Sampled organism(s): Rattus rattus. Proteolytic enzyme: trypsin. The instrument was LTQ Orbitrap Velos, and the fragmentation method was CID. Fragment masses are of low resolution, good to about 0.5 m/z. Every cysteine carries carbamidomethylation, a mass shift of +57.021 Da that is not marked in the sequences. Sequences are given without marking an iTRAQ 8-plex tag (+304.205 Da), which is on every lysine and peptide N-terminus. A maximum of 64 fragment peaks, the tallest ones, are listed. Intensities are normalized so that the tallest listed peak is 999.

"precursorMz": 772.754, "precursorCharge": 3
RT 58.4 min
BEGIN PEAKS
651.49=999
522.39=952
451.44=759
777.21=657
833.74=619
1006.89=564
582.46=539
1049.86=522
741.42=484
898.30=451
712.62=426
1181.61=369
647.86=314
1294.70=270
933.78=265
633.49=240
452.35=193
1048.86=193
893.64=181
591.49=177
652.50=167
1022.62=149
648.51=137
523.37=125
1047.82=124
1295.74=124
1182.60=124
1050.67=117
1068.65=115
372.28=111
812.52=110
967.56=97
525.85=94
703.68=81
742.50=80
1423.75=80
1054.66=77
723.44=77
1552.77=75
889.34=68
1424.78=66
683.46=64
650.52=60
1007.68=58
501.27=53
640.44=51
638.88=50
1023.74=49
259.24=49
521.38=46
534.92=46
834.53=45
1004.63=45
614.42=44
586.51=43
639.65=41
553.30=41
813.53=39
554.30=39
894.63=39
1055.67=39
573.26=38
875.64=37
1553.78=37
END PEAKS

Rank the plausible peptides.
M[+15.9949]TSTPETLLEEIEAK
Probability correct: 0.99

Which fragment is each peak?
451.44 y1, 522.39 y2, 523.37 y2 iso1, 525.85 b7-H2O++, 534.92 b7++, 553.30 b2, 582.46 b8-H2O++, 591.49 b8++, 633.49 y3-H2O, 638.88 b9-H2O++, 640.44 b3, 647.86 b9++, 651.49 y3, 652.50 y3 iso1, 703.68 b10-H2O++, 712.62 b10++, 723.44 b4-H2O, 741.42 b4, 742.50 b4 iso1, 777.21 b11++, 833.74 b12++, 875.64 y5-H2O, 893.64 y5, 894.63 y5 iso1, 898.30 b13++, 933.78 b14++, 967.56 b6, 1004.63 y6-H2O, 1022.62 y6, 1023.74 y6 iso1, 1068.65 b7, 1181.61 b8, 1182.60 b8 iso1, 1294.70 b9, 1295.74 b9 iso1, 1423.75 b10, 1424.78 b10 iso1, 1552.77 b11, 1553.78 b11 iso1

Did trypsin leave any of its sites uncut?
Missed sites: 0.